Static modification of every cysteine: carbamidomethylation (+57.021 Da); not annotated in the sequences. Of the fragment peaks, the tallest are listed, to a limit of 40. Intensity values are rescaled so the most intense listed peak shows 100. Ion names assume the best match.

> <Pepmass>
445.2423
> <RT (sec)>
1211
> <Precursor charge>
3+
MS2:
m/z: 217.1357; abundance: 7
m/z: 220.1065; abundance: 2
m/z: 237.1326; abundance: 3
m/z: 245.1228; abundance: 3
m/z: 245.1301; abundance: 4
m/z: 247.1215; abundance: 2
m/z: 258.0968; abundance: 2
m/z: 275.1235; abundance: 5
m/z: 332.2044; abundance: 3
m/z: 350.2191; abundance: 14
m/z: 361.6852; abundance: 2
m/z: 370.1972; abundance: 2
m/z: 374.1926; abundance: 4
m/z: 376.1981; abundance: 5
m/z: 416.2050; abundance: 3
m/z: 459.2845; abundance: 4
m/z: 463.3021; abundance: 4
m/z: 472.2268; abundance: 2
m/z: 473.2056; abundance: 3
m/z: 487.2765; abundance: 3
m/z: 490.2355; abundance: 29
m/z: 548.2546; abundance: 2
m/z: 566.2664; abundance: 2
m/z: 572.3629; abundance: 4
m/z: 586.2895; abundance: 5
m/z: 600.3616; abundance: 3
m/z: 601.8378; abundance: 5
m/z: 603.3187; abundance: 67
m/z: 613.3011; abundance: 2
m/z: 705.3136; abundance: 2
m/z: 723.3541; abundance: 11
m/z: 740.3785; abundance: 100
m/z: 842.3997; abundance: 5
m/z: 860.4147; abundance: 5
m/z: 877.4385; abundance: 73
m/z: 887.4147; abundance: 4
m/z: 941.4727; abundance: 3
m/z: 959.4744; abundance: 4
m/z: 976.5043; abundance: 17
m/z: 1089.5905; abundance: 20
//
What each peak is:
ion	m/z
y3+ +NSR	376.1981
y4+ +N	490.2355
y5+ +L	603.3187
y6+ +H	740.3785
y7+ +H	877.4385
y8+ +V	976.5043
y9+ +I	1089.5905
y10++ +I	601.8378
b2+ +MI	245.1301
y2-NH3+	245.1228
y4-H2O+	472.2268
y4-NH3+	473.2056
y5-NH3+	586.2895
y6-NH3+	723.3541
y6-H2O++	361.6852
y7-NH3+	860.4147
y8-NH3+	959.4744
a2+	217.1357
internal-VH	237.1326
internal-HH	275.1235
internal-IVH	350.2191
internal-VHH	374.1926
internal-IIVH	463.3021
internal-IVHH	487.2765
First choice: MIIVHHLNNSR, confident
Modified residues: none
Chemical formula: C57H96N20O15S
Mass error: -2.5 ppm
Matched intensity: 89%
Bonds covered: 8 of 10
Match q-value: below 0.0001
Neutral mass: 1332.705 Da
Order taken from the database: N9-R11

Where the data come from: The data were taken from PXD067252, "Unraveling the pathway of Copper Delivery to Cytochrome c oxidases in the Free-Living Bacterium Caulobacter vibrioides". In terms of species, the sample is from Caulobacter vibrioides NA1000. The sample: strain: NA1000; material: whole cells. Enzyme: trypsin. Note that the instrument was timsTOF Pro.